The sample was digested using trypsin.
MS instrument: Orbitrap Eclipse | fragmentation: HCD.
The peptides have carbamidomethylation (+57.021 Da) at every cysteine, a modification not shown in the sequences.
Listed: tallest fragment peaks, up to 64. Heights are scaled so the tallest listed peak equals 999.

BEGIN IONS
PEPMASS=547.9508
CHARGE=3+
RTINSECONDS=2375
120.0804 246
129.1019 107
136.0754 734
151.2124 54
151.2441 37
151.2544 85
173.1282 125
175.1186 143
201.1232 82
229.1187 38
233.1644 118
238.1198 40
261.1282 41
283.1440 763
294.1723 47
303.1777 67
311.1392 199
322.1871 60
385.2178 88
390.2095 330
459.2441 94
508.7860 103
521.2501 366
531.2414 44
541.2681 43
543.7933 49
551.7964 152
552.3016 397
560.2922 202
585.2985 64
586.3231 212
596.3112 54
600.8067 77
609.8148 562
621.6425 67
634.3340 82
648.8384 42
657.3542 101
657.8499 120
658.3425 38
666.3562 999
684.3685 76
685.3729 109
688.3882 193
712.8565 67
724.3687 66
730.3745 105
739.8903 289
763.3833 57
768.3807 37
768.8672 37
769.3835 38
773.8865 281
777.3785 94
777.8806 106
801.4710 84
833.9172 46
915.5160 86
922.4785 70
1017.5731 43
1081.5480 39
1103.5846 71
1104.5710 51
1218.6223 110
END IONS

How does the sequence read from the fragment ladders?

The neutral mass of the precursor (m/z 547.9508, 3+) is 1640.831 Da.

Reading from the C-terminal end, the y series starts at water plus a proton (19.018):
y1 175.1186: +156.1008 = R
y2 322.1871: +147.0685 = F
y3 459.2441: +137.0570 = H
y4 560.2922: +101.0481 = T
y5 688.3882: +128.0960 = K
y6 801.4710: +113.0828 = L/I
y7 915.5160: +114.0450 = N
y9 1103.5846: +188.0686 = a gap that may be G + M, or S + T (this step gives no order)
y10 1218.6223: +115.0377 = D
From the last y ion up to MH+: 423.22 = a gap (residues unknown)

Partial sequence: [423.22]D[188.0686]NLKTHFR. L = Leu or Ile.

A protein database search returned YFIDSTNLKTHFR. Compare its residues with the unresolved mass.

423.22 = YFI (calculated 423.216)
188.0686 = ST (calculated 188.080)
Total: 1640.831 Da calculated, 1640.831 Da from the precursor.

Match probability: 99%
Ion assignments: 175.1186 -> y(1), 322.1871 -> y(2), 459.2441 -> y(3), 560.2922 -> y(4), 688.3882 -> y(5), 801.4710 -> y(6), 915.5160 -> y(7), 508.7860 -> y(8)²⁺, 1103.5846 -> y(9), 552.3016 -> y(9)²⁺, 1218.6223 -> y(10), 609.8148 -> y(10)²⁺, 666.3562 -> y(11)²⁺, 739.8903 -> y(12)²⁺, 311.1392 -> b(2), 543.7933 -> y(9)-NH3²⁺, 600.8067 -> y(10)-H2O²⁺, 657.3542 -> y(11)-H2O²⁺, 283.1440 -> a(2), 201.1232 -> internal ID-CO, 229.1187 -> internal ID, 120.0804 -> imm F, 136.0754 -> imm Y, 657.8499 -> y(11)-H2O²⁺ iso1
Probably mixed in: IRDPNQGGKDITEEIMSGAR (4+), giving 303.1777 -> y(3), 385.2178 -> b(3), 390.2095 -> y(4), 521.2501 -> y(5), 596.3112 -> b(5), 634.3340 -> y(6), 724.3687 -> b(6)